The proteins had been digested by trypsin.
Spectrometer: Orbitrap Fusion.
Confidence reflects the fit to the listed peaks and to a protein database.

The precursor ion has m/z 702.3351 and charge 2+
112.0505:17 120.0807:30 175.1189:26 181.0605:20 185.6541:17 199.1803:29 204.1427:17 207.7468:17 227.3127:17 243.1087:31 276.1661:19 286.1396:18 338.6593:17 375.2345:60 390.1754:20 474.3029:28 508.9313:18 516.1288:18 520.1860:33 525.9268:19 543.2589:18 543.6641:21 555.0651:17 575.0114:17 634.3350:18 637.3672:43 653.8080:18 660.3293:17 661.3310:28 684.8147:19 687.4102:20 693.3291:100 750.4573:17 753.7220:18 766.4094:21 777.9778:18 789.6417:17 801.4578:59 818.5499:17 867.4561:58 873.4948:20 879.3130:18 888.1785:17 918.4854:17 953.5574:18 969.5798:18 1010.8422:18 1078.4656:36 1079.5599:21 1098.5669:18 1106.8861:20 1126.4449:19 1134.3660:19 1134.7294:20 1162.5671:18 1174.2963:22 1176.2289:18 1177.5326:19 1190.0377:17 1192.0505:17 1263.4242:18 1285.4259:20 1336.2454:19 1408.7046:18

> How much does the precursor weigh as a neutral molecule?
(m/z − 1.00728) × 2 = 1402.656 Da.

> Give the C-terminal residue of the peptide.
R, that is, arginine.

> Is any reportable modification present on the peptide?
Yes, this peptide has oxidation on M4.

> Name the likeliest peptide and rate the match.
QNFM[Oxidation]TEYVVTR (confident, 99%)

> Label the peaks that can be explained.
imm(F) (120.0807) | y1 (175.1189) | b2 (243.1087) | y2 (276.1661) | y3 (375.2345) | b3 (390.1754) | y4 (474.3029) | b4-NH3 (520.1860) | y5 (637.3672) | prec-H2O++ (693.3291) | y6 (766.4094) | y7 (867.4561)

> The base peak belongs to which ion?
Identity of m/z 693.3291: prec-H2O++ - the whole peptide after loss of water.

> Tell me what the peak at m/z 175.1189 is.
m/z 175.1189: y1, the last residue (R), charge 1+.

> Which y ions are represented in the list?
y1, y2, y3, y4, y5, y6 and y7.

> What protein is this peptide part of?
Mitogen-activated protein kinase (CHLRE_12g508900v5, A8IKD6), residues 198 to 208.